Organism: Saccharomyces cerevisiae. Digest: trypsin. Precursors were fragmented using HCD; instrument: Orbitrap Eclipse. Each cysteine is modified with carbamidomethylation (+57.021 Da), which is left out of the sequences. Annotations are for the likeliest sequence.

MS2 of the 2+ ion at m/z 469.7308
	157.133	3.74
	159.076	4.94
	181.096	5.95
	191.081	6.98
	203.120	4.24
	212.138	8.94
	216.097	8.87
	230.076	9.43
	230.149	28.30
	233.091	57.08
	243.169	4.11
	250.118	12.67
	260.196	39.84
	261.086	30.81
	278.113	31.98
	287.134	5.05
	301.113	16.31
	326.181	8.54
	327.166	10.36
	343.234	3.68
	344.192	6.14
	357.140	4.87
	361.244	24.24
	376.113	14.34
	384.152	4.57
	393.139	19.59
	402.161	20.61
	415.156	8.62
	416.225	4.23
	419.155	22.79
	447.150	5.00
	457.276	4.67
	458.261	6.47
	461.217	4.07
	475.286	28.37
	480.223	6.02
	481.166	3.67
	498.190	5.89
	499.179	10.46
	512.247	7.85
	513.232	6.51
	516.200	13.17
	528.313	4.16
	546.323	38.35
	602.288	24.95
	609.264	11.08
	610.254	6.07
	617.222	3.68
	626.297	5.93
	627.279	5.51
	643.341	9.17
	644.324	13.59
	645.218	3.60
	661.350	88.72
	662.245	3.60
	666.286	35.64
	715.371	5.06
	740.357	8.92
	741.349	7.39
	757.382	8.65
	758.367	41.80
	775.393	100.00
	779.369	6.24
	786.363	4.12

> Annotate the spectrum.
775.39 y7+; 661.35 y6+; 758.37 y7-NH3+; 260.20 y2+; 546.32 y5+; 278.11 b2+; 261.09 b2-NH3+; 475.29 y4+; 230.15 internal TK; 361.24 y3+; 402.16 internal DANT; 393.14 b3+; 301.11 internal NDA; 376.11 b3-NH3+; 644.32 y6-NH3+; 250.12 a2+; 230.08 internal ND; 643.34 y6-H2O+; 212.14 internal TK-H2O; 216.10 internal NT; 757.38 y7-H2O+; 415.16 internal NDAN; 326.18 internal NTK-H2O; 458.26 y4-NH3+; 344.19 internal NTK; 287.13 internal ANT; 447.15 b4-NH3+; 457.28 y4-H2O+; 528.31 y5-H2O+; 243.17 y2-NH3+; 461.22 p-NH3++; 343.23 y3-H2O+; 662.25 b6-NH3+

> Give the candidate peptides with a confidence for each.
#1 YNDANTKL | 99%
Further peaks fit a co-eluting peptide: SAIGEGM(ox)TR, charge 2, m/z 469.22; its peaks: 159.08 b2+; 480.22 y4+; 609.26 y5+; 666.29 y6+; 779.37 y7+